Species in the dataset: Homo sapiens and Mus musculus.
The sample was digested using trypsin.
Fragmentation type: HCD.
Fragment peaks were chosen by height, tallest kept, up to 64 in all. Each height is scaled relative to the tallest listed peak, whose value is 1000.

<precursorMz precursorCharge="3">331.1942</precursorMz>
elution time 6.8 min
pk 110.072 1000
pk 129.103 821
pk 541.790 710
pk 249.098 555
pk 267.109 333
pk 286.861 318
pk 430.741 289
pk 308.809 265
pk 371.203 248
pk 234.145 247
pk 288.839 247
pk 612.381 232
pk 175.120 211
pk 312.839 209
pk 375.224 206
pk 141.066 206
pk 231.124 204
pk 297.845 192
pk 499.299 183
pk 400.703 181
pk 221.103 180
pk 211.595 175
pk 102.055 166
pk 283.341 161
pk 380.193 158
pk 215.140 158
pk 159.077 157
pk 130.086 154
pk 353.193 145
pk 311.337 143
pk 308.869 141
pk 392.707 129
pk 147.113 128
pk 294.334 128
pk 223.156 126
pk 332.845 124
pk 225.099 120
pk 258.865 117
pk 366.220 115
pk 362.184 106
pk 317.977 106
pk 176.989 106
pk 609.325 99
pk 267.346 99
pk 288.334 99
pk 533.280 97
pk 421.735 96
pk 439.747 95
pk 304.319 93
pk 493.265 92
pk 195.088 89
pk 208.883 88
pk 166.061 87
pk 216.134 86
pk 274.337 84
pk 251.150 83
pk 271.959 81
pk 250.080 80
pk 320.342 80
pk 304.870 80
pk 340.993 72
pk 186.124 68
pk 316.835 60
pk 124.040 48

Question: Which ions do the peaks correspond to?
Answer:
mz,ion
147.113,y1 +K
234.145,y2 +S
371.203,y3 +H
499.299,y4 +K
612.381,y5 +I
375.224,y6(2+) +H
439.747,y7(2+) +E
380.193,b3 +IEH
129.103,y1-H2O
130.086,y1-NH3
216.134,y2-H2O
353.193,y3-H2O
366.220,y6-H2O(2+)
430.741,y7-H2O(2+)
362.184,b3-H2O
215.140,a2
102.055,imm E
110.072,imm H

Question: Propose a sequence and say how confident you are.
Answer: IEHIKHSK (0.99)

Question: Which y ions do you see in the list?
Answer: y1, y2, y3, y4, y5, y6 and y7.

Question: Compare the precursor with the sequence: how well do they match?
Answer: The theoretical m/z is 331.1943, which gives an error of -0.3 ppm.

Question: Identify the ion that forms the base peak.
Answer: The ion imm H accounts for m/z 110.072: the immonium ion of histidine.

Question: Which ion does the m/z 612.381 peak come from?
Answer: The peak at m/z 612.381 is the ion y5, which here means the last 5 residues (IKHSK), charge 1+.